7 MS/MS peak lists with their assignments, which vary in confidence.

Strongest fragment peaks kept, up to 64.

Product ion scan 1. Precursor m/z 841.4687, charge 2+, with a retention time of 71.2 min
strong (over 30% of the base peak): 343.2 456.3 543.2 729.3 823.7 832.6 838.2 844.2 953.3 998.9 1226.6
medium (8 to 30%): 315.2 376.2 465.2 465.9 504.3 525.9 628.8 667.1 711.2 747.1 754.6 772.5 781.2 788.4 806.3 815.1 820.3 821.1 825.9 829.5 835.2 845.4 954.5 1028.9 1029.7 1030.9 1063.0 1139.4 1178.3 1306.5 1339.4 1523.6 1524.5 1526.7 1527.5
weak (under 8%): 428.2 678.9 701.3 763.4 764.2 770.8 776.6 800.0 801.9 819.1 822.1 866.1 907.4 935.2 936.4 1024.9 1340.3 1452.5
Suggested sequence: (tmt)-LISWN(deam)GNYQK(tmt) [0.99]
Peak labels: a1 315.2, b1 343.2, y1 376.2, a2 428.2, b2 456.3, y2 504.3, b3 543.2, y3 667.1, a4 701.3, b4-H2O 711.2, b4 729.3, y4-H2O 763.4, y4 781.2, prec-H2O^2 832.6, y5 838.2, b5 844.2, b5+i 845.4, y6-H2O 935.2, y6 953.3, y7 1139.4, b8 1178.3, y8 1226.6, b9 1306.5, y9 1339.4, y9+i 1340.3

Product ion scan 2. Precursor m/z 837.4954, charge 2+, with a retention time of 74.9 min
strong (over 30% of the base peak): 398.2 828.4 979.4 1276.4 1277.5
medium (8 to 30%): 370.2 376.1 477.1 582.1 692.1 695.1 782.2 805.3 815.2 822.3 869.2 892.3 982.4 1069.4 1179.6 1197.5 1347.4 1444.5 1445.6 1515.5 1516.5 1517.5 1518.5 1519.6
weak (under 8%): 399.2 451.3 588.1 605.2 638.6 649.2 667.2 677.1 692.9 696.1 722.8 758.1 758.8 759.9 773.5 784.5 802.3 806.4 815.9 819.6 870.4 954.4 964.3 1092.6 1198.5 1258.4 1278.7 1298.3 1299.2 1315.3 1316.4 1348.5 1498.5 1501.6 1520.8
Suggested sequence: (tmt)-PAPSISSISQTK(tmt) [0.99]
Peak labels: a2 370.2, y1 376.1, b2 398.2, b2+i 399.2, y2 or b3-H2O 477.1, b4 582.1, y3-NH3 588.1, y3 605.2, y10^2 638.6, a5 667.2, b5-H2O 677.1, y4 692.1, y4+i 692.9, b5 695.1, b5+i 696.1, b6 782.2, y5 805.3, y5+i 806.4, prec-H2O^2 828.4, b7 869.2, b7+i 870.4, y6 892.3, a8 954.4, b8-H2O 964.3, y7 979.4, b8 982.4, b9 1069.4, y8 1092.6, y9 1179.6, b10 1197.5, b10+i 1198.5, y10-H2O 1258.4, y10 1276.4, y10+i 1277.5, y11 1347.4, y11+i 1348.5

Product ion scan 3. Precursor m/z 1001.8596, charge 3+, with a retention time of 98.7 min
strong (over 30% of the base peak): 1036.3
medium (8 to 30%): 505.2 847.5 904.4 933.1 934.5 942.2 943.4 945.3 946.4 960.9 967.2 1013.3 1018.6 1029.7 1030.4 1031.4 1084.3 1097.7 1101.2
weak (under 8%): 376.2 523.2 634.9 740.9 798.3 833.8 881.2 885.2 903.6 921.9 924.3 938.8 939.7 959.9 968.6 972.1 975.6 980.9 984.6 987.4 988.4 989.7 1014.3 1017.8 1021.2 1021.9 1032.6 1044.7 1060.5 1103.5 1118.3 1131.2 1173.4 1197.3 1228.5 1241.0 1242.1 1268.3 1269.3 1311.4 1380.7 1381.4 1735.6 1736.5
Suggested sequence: (tmt)-STVLSLDWHPN(deam)NVLLAAGSC(cam)DFK(tmt) [0.80]; else (tmt)-STVLSLDWHPNN(deam)VLLAAGSC(cam)DFK(tmt) [0.15]
Peak labels (first sequence): y1 376.2, y2-H2O 505.2, y2 523.2, b9^2 634.9, b11^2 740.9, y4 798.3, b13^2 847.5, y5 885.2, b14^2 904.4, y6-H2O 924.3, y6 942.2, b7 945.3, b7+i 946.4, b15^2 960.9, y7 1013.3, y7+i 1014.3, y16^2 1030.4, b17^2 1031.4, y8 1084.3, b8 1131.2, y9 1197.3, b21^2 1241.0, b9 1268.3, y14 1735.6, y14+i 1736.5

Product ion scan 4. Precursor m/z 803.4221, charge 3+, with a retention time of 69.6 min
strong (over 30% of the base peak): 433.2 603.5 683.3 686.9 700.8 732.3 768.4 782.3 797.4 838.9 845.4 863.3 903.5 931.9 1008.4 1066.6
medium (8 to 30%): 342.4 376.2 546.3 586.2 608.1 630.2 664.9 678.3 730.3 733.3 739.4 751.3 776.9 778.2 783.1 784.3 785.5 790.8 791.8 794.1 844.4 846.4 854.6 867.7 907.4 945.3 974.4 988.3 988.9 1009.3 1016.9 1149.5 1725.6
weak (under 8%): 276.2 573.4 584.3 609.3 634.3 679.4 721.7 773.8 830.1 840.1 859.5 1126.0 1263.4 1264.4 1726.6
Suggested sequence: (tmt)-GNVDN(deam)NTPYANSFTPPIK(tmt) [0.40]; else (tmt)-GN(deam)VDNNTPYANSFTPPIK(tmt) [0.40]; else (tmt)-GNVDNN(deam)TPYANSFTPPIK(tmt) [0.05]
Peak labels (first sequence): y4^2 342.4, y1 376.2, y3 586.2, b9^2 603.5, y4 683.3, b11-H2O^2 686.9, b5 730.3, y11^2 732.3, b12^2 739.4, y12-H2O^2 773.8, y5 784.3, y5+i 785.5, prec-H2O^3 797.4, b6 844.4, b14-H2O^2 854.6, b14^2 863.3, b7 945.3, b17^2 1016.9, b14 1725.6, b14+i 1726.6

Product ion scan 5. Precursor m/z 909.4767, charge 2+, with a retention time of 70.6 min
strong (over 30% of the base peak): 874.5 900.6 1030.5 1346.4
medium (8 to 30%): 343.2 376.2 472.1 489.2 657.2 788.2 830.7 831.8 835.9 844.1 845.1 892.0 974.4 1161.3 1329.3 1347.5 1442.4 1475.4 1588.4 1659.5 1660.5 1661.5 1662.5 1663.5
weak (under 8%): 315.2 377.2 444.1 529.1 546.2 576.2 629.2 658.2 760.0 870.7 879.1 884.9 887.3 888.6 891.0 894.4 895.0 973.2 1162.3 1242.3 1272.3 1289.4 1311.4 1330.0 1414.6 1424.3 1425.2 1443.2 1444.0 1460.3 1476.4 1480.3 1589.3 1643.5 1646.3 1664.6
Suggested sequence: (tmt)-LEGQMGED(-h2o)GNSIK(tmt) [0.85]
Peak labels: a1 315.2, b1 343.2, y1 376.2, y1+i 377.2, a2 444.1, b2 472.1, y2 489.2, b3 529.1, y3 576.2, a4 629.2, b4 657.2, b4+i 658.2, b5 788.2, y6 844.1, prec-H2O^2 900.6, y7 973.2, b7 974.4, y8 1030.5, y9 1161.3, y9+i 1162.3, b10 1242.3, y10-NH3 1272.3, y10 1289.4, b11-H2O 1311.4, b11 1329.3, y11 1346.4, y11+i 1347.5, b12-H2O 1424.3, b12-H2O+i 1425.2, b12 1442.4, b12+i 1443.2, y12 1475.4, y12+i 1476.4

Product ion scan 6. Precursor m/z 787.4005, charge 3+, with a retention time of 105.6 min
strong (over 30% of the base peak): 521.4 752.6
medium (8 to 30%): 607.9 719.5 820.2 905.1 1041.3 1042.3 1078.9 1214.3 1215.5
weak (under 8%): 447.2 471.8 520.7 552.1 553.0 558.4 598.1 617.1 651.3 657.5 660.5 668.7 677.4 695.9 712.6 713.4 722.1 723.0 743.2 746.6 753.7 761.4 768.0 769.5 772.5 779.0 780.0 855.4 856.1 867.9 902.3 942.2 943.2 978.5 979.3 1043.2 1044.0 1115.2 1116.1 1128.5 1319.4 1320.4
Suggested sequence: (tmt)-SYIEGYVPSQADVAVFEAVS [0.90]
Peak labels: b7^2 521.4, y5 552.1, b13^2 820.2, b14^2 855.4, b15^2 905.1, b6 942.2, b6+i 943.2, b16^2 978.5, b7 1041.3, b7+i 1042.3, b18^2 1078.9, y13 1319.4, y13+i 1320.4

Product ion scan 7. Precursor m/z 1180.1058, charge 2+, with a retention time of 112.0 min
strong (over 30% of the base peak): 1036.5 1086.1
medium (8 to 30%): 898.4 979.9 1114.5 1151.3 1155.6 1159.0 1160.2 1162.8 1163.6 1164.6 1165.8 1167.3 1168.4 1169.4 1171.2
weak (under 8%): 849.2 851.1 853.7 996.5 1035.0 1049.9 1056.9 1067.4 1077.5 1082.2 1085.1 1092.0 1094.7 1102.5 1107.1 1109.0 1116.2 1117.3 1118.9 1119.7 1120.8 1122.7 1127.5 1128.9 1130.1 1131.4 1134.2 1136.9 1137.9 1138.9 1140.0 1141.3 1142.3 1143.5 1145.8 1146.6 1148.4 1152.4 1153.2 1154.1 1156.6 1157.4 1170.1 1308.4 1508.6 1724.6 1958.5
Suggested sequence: (tmt)-FQSSAVM(ox)ALQEASEAYLVGL [0.90]
Peak labels: b7 996.5, b8 1067.4, b9-H2O 1162.8, prec-H2O^2 1171.2, b12 1508.6

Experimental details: The sample was prepared from Mus musculus. Digested with trypsin. For these spectra the fragmentation method was CID. The fragment scans are low resolution (about ±0.5 m/z).